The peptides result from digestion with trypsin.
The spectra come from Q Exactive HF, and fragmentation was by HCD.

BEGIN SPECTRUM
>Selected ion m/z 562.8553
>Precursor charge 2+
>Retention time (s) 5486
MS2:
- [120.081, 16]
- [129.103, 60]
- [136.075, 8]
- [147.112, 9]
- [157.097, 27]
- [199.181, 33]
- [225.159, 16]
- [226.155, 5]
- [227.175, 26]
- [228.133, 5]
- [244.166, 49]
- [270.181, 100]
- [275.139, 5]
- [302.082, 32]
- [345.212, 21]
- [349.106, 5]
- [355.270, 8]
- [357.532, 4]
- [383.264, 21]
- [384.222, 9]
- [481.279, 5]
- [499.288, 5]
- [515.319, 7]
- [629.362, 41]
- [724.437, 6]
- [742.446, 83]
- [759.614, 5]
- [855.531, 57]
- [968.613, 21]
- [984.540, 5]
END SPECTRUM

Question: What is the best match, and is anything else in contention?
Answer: GVLLINLGTPK - firm, 99%

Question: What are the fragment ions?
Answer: b3 at 270.181, y7 at 742.446, a2 at 129.103, y8 at 855.531, y2 at 244.166, y6 at 629.362, int. LL-CO at 199.181, b2 at 157.097, int. LL at 227.175, b4 at 383.264, y3 at 345.212, y9 at 968.613, y4-H2O at 384.222, y1 at 147.112, a4 at 355.270, y5 at 515.319, y7-H2O at 724.437, int. IN at 228.133, y2-H2O at 226.155

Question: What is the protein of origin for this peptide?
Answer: Coproporphyrin III ferrochelatase (cpfC, A0A3Q8CEC4, Liquorilactobacillus hordei), residues 4 to 14.

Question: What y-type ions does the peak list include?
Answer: y1, y2, y3, y5, y6, y7, y8 and y9.